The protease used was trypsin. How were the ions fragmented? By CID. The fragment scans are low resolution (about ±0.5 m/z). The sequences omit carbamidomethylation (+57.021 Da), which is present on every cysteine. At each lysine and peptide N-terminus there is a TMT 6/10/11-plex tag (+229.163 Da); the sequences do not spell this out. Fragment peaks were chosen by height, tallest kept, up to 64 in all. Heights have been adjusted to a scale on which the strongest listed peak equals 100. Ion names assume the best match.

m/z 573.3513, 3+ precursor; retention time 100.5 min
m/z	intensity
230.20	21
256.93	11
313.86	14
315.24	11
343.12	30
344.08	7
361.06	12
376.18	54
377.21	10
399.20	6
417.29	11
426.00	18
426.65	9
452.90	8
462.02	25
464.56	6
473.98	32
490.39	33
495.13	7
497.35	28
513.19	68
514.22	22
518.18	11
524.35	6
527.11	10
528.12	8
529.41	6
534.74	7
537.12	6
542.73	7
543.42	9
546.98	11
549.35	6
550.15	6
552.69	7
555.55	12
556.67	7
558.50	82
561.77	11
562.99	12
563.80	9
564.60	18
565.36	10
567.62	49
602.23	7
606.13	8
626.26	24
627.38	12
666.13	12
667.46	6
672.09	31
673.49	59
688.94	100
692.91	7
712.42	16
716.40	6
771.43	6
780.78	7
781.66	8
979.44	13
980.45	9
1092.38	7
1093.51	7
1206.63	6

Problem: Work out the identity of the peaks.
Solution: 376.18 y(1)+ +K, 513.19 y(2)+ +H, 626.26 y(3)+ +L, 313.86 y(3)++, 527.11 y(8)++, 343.12 b(1)+ +L, 537.12 b(3)+ +PP, 426.65 b(6)++ +EQG, 979.44 b(8)+ +AG, 490.39 b(8)++, 1092.38 b(9)+ +L, 546.98 b(9)++, 672.09 b(11)++ +LH, 495.13 y(2)-H2O+, 417.29 b(6)-H2O++, 315.24 a(1)+, 567.62 parent-H2O+++, 377.21 y(1)+ 13C, 514.22 y(2)+ 13C, 627.38 y(3)+ 13C, 980.45 b(8)+ 13C

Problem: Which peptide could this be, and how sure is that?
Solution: LPPEQGAGLLHK (0.99)